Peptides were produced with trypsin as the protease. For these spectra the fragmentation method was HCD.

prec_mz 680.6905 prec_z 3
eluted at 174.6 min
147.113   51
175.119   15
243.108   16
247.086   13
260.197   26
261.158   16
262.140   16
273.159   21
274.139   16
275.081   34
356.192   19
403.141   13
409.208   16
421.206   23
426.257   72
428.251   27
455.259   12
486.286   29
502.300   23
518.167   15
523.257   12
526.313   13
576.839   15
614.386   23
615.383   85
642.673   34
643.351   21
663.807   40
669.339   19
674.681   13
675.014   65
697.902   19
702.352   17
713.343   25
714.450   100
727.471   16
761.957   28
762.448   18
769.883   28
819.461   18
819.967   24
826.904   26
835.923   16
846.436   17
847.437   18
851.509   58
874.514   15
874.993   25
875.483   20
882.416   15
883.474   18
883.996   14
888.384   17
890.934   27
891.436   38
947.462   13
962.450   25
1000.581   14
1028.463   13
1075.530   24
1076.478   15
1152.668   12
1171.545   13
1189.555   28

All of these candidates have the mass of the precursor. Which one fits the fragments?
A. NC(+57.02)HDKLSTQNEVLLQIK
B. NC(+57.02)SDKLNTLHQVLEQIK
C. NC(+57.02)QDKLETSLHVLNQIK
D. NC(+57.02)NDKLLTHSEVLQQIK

Best fit: C

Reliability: 0.99
Peak labels: y1 (147.113), int. NQ (243.108), a2 (247.086), y2 (260.197), b2 (275.081), int. LNQ (356.192), b3 (403.141), y7++ (426.257), int. VLNQ (455.259), y4 (502.300), b4 (518.167), y9++ (526.313), y10++ (576.839), y5 (615.383), y16+++ (642.673), b11++ (663.807), precursor-H2O+++ (674.681), precursor-NH3+++ (675.014), y12++ (697.902), b12++ (713.343), y6 (714.450), y13++ (761.957), b13++ (769.883), y14++ (819.461), y14++ M+1 (819.967), b14++ (826.904), y7 (851.509), b15-NH3++ (882.416), b7 (888.384), b15++ (890.934), b15++ M+1 (891.436), b9 (1076.478), y10 (1152.668), b10-H2O (1171.545), b10 (1189.555)